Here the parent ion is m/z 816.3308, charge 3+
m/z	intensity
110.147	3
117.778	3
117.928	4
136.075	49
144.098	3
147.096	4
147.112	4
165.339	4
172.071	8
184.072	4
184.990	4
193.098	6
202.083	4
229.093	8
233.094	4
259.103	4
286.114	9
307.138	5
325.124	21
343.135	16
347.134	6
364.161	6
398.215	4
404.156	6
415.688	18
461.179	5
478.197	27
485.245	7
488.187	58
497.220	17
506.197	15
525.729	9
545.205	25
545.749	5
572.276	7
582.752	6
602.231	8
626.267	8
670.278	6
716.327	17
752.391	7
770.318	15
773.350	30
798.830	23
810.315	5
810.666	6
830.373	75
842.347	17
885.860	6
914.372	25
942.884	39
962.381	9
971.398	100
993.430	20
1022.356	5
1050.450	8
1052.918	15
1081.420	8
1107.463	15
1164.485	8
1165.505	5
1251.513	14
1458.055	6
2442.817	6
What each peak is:
| m/z | ion |
|---|---|
| 147.112 | y1 +K |
| 398.215 | y4 +GGH |
| 485.245 | y5 +S |
| 572.276 | y6 +S |
| 716.327 | y8 +GS |
| 773.350 | y9 +G |
| 830.373 | y10 +G |
| 415.688 | y10++ |
| 993.430 | y11 +Y |
| 497.220 | y11++ |
| 1050.450 | y12 +G |
| 525.729 | y12++ |
| 1107.463 | y13 +G |
| 1164.485 | y14 +G |
| 582.752 | y14++ |
| 1251.513 | y15 +S |
| 626.267 | y15++ |
| 770.318 | y19++ |
| 798.830 | y20++ +G |
| 842.347 | y21++ +S |
| 885.860 | y22++ +S |
| 914.372 | y23++ +G |
| 942.884 | y24++ +G |
| 971.398 | y25++ +G |
| 1052.918 | y26++ +Y |
| 1081.420 | y27++ +G |
| 172.071 | b3 +GGG |
| 229.093 | b4 +G |
| 286.114 | b5 +G |
| 343.135 | b6 +G |
| 506.197 | b7 +Y |
| 962.381 | y25-H2O++ |
| 325.124 | b6-H2O |
| 488.187 | b7-H2O |
| 545.205 | b8-H2O |
| 602.231 | b9-H2O |
| 810.315 | prec-H2O+++ |
| 810.666 | prec-NH3+++ |
| 184.072 | internal GGS-H2O |
| 202.083 | internal GGS |
| 259.103 | internal GGGS |
| 136.075 | Y immonium |
Peptide call: GGGGGGYGGGSSGGGSSSGGGYGGGSSSGGHK
Estimated confidence: 99%
Elemental formula: C94H139N35O43 | Precursor mass error: -2.5 ppm | Backbone bonds with an ion: 23 of 31 | Protein match: Keratin, type I cytoskeletal 10 (KRT10, P13645)

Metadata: In terms of species, the sample is from Homo sapiens. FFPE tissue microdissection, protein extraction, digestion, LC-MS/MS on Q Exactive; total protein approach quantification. Sample conditions: material: colorectal tissue, microdissected cells (FFPE); clinical group: normal mucosa. Frag. method: HCD.